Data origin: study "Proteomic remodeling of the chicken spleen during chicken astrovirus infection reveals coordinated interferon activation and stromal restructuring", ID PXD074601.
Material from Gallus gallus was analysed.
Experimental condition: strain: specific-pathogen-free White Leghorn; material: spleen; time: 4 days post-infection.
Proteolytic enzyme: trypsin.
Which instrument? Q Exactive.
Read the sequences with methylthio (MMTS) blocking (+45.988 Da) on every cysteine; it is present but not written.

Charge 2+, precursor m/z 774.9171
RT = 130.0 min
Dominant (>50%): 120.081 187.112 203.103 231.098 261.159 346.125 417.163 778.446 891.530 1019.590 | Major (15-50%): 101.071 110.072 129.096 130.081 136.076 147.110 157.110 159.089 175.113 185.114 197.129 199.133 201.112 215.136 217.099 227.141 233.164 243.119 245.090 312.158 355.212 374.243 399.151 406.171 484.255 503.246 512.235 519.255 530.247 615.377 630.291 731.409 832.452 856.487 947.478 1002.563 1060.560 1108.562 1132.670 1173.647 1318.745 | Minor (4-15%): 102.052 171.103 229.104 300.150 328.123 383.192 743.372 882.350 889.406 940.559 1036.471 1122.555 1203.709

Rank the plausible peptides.
TEDALQLYNQIIK, 0.99

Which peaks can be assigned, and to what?
y1 +K 147.110, y5 615.377, y6 +Y 778.446, y7 +L 891.530, y8 +Q 1019.590, y9 +L 1132.670, y10 +A 1203.709, y11 +D 1318.745, b2 +TE 231.098, b3 +D 346.125, b4 +A 417.163, b5 +L 530.247, y8-NH3 1002.563, b4-H2O 399.151, b5-H2O 512.235, a2 203.103, internal YNQ 406.171, internal QLYN 519.255, imm(Q) 101.071, imm(Y) 136.076

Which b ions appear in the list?
b2, b3, b4 and b5.

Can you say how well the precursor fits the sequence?
+0.1 ppm, based on a calculated m/z of 774.9170.

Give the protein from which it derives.
Signal recognition particle subunit SRP72 (SRP72, A0A8V0XLE4), residues 243 to 255; it is shared, with other genes numbering 1.

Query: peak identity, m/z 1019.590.
The ion y8 gives the peak at m/z 1019.590; it corresponds to the last 8 residues (QLYNQIIK), charge 1+.